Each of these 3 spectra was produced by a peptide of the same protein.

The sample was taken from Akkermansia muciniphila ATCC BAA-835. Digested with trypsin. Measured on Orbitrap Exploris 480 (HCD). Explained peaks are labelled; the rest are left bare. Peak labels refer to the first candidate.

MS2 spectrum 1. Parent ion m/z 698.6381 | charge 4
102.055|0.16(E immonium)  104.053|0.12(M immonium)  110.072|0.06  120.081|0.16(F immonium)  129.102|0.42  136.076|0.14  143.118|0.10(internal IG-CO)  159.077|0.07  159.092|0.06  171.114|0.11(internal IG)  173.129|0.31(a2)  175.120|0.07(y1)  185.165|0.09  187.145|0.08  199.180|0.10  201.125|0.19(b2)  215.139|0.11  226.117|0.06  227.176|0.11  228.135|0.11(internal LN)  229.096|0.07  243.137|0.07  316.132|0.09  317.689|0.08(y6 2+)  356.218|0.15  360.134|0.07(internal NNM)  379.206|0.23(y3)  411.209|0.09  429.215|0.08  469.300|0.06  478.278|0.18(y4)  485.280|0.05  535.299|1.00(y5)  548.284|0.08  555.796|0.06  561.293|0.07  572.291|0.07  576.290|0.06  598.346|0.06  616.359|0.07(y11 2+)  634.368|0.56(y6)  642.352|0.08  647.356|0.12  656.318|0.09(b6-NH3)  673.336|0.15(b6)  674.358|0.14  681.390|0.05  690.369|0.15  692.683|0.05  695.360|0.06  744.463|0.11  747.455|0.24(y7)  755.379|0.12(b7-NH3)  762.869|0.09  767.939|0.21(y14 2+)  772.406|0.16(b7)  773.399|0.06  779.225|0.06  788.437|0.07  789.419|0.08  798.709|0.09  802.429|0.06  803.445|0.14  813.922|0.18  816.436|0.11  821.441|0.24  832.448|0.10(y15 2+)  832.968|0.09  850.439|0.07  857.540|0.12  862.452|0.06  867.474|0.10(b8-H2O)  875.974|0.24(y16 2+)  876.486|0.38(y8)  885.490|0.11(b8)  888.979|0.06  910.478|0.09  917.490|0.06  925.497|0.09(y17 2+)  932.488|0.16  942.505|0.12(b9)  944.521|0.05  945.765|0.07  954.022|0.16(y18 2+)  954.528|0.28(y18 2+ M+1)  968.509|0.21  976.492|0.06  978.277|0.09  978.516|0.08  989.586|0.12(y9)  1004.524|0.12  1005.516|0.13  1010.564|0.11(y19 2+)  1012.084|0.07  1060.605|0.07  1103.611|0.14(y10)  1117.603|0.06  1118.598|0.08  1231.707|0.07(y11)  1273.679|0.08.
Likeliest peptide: SLLNNMVIGVSEGFVKNLEIVGVGFR
How sure: confident
Likely also present: LLEIPPAMNALEGVVMELR, charge 3, m/z 699.05; its peaks: b2 227.176, b3 356.218, b4 469.300, y4 548.284, y5 647.356, y7 803.445, y8 932.488

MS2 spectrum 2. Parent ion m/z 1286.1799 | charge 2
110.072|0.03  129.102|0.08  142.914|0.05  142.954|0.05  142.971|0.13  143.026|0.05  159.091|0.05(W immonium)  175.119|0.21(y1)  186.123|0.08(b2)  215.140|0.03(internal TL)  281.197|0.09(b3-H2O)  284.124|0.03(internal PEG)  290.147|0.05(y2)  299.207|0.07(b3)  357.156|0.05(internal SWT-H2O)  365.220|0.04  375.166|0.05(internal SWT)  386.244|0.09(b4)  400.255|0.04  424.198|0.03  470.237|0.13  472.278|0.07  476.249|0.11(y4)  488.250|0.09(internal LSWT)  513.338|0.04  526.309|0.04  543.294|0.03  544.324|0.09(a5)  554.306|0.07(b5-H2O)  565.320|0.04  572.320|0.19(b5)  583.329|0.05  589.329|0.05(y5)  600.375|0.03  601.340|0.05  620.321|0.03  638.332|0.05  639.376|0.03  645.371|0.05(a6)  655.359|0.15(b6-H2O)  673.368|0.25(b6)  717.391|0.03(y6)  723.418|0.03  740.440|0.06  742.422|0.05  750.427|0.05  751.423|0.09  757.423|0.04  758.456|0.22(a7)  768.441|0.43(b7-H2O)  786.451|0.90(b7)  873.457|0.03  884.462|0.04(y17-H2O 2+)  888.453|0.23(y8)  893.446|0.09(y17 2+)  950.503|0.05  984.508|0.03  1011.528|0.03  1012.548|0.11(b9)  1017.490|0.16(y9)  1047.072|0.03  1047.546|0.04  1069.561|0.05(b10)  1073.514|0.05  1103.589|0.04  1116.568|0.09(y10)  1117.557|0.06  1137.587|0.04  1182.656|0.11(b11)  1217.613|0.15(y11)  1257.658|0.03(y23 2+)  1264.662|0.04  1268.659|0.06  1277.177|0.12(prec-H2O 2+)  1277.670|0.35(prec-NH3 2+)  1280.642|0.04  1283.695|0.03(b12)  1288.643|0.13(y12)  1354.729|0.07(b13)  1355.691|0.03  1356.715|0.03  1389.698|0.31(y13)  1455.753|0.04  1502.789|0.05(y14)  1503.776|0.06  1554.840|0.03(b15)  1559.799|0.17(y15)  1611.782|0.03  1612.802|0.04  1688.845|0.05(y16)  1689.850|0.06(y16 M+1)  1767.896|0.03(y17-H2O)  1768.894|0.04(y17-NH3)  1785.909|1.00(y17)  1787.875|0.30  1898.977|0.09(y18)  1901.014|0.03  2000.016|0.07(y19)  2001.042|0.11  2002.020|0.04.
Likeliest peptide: GKLSWTLPEGITATVEGNQLSVDR
How sure: confident

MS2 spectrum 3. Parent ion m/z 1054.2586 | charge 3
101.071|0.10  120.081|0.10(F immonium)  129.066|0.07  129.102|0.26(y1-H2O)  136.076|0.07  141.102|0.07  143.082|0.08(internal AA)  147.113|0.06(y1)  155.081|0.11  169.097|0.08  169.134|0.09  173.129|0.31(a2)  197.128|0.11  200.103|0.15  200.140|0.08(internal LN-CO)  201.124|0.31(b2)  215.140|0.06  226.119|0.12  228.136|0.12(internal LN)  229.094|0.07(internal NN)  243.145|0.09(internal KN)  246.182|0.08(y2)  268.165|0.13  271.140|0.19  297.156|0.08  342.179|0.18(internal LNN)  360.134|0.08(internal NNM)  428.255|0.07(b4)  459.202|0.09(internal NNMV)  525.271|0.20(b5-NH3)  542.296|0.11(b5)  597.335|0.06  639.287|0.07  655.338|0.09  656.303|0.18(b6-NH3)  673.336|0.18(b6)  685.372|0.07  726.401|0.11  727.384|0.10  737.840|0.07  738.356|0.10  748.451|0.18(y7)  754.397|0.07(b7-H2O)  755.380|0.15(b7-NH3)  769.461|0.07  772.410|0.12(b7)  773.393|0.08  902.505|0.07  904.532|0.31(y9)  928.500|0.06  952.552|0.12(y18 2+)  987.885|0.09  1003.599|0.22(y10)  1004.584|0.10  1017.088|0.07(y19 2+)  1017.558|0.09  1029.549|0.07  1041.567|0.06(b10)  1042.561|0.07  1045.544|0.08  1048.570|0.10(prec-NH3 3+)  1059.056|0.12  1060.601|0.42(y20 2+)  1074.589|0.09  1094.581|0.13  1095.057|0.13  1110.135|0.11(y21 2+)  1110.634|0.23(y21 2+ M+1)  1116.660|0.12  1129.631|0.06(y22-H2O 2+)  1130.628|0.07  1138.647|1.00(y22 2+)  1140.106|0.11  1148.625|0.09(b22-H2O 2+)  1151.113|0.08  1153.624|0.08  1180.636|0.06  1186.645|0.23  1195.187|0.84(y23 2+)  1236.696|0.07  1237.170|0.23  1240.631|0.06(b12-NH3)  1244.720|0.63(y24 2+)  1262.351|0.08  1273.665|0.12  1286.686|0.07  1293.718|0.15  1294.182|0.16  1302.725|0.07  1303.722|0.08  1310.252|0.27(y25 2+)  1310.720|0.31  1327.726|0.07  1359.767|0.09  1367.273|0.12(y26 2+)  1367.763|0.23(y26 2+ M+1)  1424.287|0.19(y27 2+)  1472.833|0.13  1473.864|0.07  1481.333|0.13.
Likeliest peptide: SLLNNMVIGVSEGFVKNLEIVGVGFRAAVK
How sure: confident

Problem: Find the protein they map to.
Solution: Large ribosomal subunit protein uL6 (rplF, B2UQM5).

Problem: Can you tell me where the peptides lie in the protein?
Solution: GKLSWTLPEGITATVEGNQLSVDR (31-54), SLLNNMVIGVSEGFVKNLEIVGVGFR (70-95), SLLNNMVIGVSEGFVKNLEIVGVGFRAAVK (70-99).

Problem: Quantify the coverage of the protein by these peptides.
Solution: Together they cover 54 out of 179 residues (30%).